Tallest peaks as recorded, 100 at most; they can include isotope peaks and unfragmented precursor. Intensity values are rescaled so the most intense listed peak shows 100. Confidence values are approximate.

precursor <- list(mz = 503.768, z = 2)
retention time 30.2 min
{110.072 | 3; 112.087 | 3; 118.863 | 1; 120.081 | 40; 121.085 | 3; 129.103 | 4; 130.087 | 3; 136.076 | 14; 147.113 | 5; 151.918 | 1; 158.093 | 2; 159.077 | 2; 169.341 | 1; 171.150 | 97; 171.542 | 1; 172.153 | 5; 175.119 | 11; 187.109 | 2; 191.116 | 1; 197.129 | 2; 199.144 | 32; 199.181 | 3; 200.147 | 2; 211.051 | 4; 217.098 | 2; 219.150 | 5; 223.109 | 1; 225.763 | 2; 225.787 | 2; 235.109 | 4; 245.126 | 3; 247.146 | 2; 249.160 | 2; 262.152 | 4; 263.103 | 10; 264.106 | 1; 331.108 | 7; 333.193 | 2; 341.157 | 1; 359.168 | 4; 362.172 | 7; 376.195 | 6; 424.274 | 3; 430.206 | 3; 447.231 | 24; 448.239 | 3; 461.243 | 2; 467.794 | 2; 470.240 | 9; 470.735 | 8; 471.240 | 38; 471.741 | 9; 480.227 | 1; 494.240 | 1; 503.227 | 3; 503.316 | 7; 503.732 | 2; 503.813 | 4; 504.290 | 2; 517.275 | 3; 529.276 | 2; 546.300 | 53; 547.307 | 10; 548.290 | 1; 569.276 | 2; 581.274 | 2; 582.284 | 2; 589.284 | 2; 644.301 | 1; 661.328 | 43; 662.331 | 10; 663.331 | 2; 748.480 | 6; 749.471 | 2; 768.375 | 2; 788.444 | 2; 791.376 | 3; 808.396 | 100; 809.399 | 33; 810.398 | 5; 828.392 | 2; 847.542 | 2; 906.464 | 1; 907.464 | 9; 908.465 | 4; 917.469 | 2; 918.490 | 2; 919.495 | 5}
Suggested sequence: VVFDVANSR
Confidence in the match: 99%
Mods: none
Chemical formula: C44H71N13O14
Share of listed intensity explained: 74%
Measured neutral mass: 1005.521 Da
Explained peaks: 808.396 -> y7, 171.150 -> a2, 546.300 -> y5, 661.328 -> y6, 120.081 -> immonium F, 809.399 -> y7 iso1, 199.144 -> b2, 447.231 -> y4, 175.119 -> y1, 547.307 -> y5 iso1, 263.103 -> FD internal, 662.331 -> y6 iso1, 907.464 -> y8, 362.172 -> VFD internal, 376.195 -> y3, 172.153 -> a2 iso1, 219.150 -> VF-CO internal, 810.398 -> y7 iso2, 235.109 -> FD-CO internal, 359.168 -> y3-NH3, 262.152 -> y2, 908.465 -> y8 iso1, 791.376 -> y7-NH3, 245.126 -> y2-NH3, 121.085 -> immonium F iso1, 112.087 -> immonium R-NH3, 448.239 -> y4 iso1, 430.206 -> y4-NH3, 461.243 -> b4, 200.147 -> b2 iso1, 663.331 -> y6 iso2, 529.276 -> y5-NH3, 158.093 -> y1-NH3, 247.146 -> VF internal, 644.301 -> y6-NH3, 264.106 -> FD internal iso1

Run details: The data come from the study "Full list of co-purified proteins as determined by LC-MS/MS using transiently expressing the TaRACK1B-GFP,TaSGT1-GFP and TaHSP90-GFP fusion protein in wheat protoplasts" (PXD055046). The analysed material came from Triticum aestivum. GFP-tagged wheat proteins TaRACK1B, TaSGT1 and TaHSP90 were transiently expressed in wheat protoplasts and immunoprecipitated to identify their co-purifying interacting proteins by LC-MS/MS. Each run holds the pull-down of one bait protein. Conditions of this sample: material: protoplasts; genotype: transient expression of TaSGT1-GFP; treatment: bait TaSGT1-GFP; time: 16 h after transfection; extract: immunoprecipitation eluate. enzyme=trypsin. Fragmented using HCD.